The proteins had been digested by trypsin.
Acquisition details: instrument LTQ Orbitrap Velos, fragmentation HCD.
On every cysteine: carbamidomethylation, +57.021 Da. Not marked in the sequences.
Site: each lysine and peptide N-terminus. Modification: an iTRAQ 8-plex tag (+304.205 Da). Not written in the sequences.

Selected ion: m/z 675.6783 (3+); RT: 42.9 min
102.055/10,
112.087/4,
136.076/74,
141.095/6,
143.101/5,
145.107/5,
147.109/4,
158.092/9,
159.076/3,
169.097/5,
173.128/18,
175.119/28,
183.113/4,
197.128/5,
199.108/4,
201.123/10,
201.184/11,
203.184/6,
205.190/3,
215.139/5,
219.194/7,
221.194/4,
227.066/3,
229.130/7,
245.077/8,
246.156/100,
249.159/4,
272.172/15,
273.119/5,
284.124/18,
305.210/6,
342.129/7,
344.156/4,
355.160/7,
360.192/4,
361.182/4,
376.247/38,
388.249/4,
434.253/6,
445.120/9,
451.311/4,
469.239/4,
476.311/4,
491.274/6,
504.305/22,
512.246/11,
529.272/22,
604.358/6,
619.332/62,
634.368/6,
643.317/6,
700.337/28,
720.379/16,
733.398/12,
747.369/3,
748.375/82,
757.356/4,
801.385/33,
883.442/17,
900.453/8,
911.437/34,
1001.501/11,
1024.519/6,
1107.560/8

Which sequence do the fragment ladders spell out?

Precursor m/z = 675.6783, charge = 3+, neutral mass = 2024.013 Da.

y ions, from the C-terminus, starting at water plus a proton (19.018):
y1 175.119: +156.101 = R
y2 246.156: +71.037 = A
y3 361.182: +115.026 = D
y5 529.272: +168.090 = a mass that would fit A + P
y6 643.317: +114.045 = N
y7 700.337: +57.020 = G
y8 801.385: +101.048 = T
y9 900.453: +99.068 = V
y10 1001.501: +101.048 = T
Remaining mass between the last y ion and MH+: 1023.52 = a gap (residues unknown)

The b series goes from the N-terminus, and its starting value is a proton (1.007):
b1 376.247: +375.240 = A with the terminal +304.21
b2 504.305: +128.058 = Q
b3 619.332: +115.027 = D
b4 748.375: +129.043 = E
b5 911.437: +163.062 = Y
b6 1024.519: +113.082 = L/I

From these steps alone: AQDEYLTVTGN<gap 168.090>DAR. Leu and Ile weigh the same, so both are written L.

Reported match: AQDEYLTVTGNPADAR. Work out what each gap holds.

168.090: PA, 168.090 by calculation
The peptide's calculated mass is 2024.012 Da.

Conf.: secure
Peak labels:
246.156 → y(2)
748.375 → b(4)
136.076 → imm. Y
619.332 → b(3)
376.247 → b(1)
911.437 → b(5)
801.385 → y(8)
700.337 → y(7)
175.119 → y(1)
529.272 → y(5)
504.305 → b(2)
284.124 → int PAD
173.128 → int TV-CO
883.442 → a(5)
720.379 → a(4)
1001.501 → y(10)
512.246 → y(5)-NH3
201.123 → int TV
102.055 → imm. E
158.092 → y(1)-NH3
1107.560 → b(7)-H2O
245.077 → int DE
900.453 → y(9)
229.130 → y(2)-NH3
355.160 → int PADA
1024.519 → b(6)
305.210 → tag ion
643.317 → y(6)
169.097 → int PA
197.128 → int LT-H2O
273.119 → int TGN
215.139 → int LT
344.156 → y(3)-NH3
361.182 → y(3)
112.087 → imm. R-NH3
183.113 → int TV-H2O
476.311 → a(2)
159.076 → int TG
227.066 → int DE-H2O